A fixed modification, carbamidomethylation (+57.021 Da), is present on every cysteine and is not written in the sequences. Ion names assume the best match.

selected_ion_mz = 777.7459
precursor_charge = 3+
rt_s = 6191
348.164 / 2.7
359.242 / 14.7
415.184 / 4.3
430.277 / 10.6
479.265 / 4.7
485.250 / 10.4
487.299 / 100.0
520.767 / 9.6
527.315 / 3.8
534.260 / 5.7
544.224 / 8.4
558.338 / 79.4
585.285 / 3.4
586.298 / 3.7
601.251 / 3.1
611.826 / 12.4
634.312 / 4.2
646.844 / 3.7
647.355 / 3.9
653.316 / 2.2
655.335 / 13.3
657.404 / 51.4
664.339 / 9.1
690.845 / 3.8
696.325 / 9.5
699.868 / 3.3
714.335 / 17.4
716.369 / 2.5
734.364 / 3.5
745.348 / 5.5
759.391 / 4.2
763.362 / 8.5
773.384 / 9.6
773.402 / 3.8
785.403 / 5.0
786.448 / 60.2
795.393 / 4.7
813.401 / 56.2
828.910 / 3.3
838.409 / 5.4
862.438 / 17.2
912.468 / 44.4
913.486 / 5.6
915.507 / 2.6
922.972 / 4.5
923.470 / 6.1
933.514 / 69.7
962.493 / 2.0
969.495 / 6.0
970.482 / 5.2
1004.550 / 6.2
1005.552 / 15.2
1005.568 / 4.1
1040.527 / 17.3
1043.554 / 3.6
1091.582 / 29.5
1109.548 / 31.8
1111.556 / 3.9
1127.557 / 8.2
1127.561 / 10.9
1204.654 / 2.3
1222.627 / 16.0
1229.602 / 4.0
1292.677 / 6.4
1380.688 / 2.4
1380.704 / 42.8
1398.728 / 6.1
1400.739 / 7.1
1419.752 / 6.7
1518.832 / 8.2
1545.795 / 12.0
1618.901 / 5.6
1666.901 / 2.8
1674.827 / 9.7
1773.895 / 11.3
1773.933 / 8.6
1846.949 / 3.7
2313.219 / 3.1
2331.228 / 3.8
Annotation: 359.24 -> y3 +IAR, 430.28 -> y4 +A, 487.30 -> y5 +G, 558.34 -> y6 +A, 657.40 -> y7 +V, 786.45 -> y8 +E, 933.51 -> y9 +F, 1004.55 -> y10 +A, 1091.58 -> y11 +S, 1204.65 -> y12 +L, 1419.75 -> y15 +GAS, 1518.83 -> y16 +V, 415.18 -> b4, 544.22 -> b5 +E, 601.25 -> b6 +G, 714.34 -> b7 +L, 813.40 -> b8 +V, 912.47 -> b9 +V, 969.50 -> b10 +G, 1040.53 -> b11 +A, 1127.56 -> b12 +S, 1398.73 -> b15 +LSA, 1545.80 -> b16 +F, 1674.83 -> b17 +E, 1773.90 -> b18 +V, 915.51 -> y9-H2O, 1043.55 -> y22-NH3++, 696.33 -> b7-H2O, 795.39 -> b8-H2O, 1109.55 -> b12-H2O, 1222.63 -> b13-H2O, 1380.70 -> b15-H2O, 785.40 -> a8, 2331.23 -> precursor
Call: VEGEEGLVVGASLSAFEVAGAIAR [99%]
Modifications: none; Molecular formula: C102H167N27O35; Calculated monoisotopic mass: 2330.2118 Da; Precursor mass error: +1.7 ppm; Matched intensity: 74%; Backbone bonds with an ion: 18 of 23; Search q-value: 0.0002

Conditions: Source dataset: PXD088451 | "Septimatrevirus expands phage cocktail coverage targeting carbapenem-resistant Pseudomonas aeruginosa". Digest: trypsin. The instrument used was timsTOF HT.